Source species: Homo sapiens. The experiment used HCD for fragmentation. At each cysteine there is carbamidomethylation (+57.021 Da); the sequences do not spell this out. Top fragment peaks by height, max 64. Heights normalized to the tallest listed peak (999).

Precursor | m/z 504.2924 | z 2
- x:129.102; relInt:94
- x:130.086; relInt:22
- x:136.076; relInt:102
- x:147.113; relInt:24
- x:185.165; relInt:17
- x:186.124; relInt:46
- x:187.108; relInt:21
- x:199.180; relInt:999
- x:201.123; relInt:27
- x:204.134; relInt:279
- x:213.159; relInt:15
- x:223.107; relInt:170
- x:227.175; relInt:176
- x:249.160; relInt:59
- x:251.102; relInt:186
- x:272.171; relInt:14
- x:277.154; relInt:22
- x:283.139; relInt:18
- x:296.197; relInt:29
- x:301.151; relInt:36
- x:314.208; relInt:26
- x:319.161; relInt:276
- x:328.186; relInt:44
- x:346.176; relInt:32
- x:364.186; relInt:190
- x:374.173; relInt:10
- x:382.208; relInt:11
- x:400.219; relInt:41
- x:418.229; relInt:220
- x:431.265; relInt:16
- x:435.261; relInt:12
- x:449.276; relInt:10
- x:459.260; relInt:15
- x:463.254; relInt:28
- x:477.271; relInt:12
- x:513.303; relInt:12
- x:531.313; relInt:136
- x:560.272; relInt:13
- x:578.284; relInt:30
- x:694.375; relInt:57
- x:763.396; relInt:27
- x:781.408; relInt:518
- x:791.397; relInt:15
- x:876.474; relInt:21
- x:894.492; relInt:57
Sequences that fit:
#1 IISYIVDGK	near certain
Monoisotopic mass: 1006.5699 Da; Error: +0.3 ppm; Explained intensity: 97%; Bonds covered: 8 of 8; Protein match: Pregnancy-specific beta-1-glycoprotein 9 (PSG9, Q00887); Protein's organism: Homo sapiens; Observed mass: 1006.570 Da; Order not shown by the fragments: none
Peaks accounted for: y1-H2O = 129.102 | y1-NH3 = 130.086 | Y immonium = 136.076 | y1 = 147.113 | int. IV-CO = 185.165 | y2-H2O = 186.124 | y2-NH3 = 187.108 | a2 = 199.180 | int. IS = 201.123 | y2 = 204.134 | int. IV = 213.159 | int. SY-CO = 223.107 | b2 = 227.175 | int. YI-CO = 249.160 | int. SY = 251.102 | int. YI = 277.154 | b3-H2O = 296.197 | y3-H2O = 301.151 | b3 = 314.208 | y3 = 319.161 | int. IVD = 328.186 | int. ISY-H2O = 346.176 | int. ISY = 364.186 | y4-H2O = 400.219 | y4 = 418.229 | a4 = 449.276 | b4-H2O = 459.260 | int. SYIV = 463.254 | b4 = 477.271 | y5-H2O = 513.303 | y5 = 531.313 | y6 = 694.375 | y7-H2O = 763.396 | y7 = 781.408 | y8-H2O = 876.474 | y8 = 894.492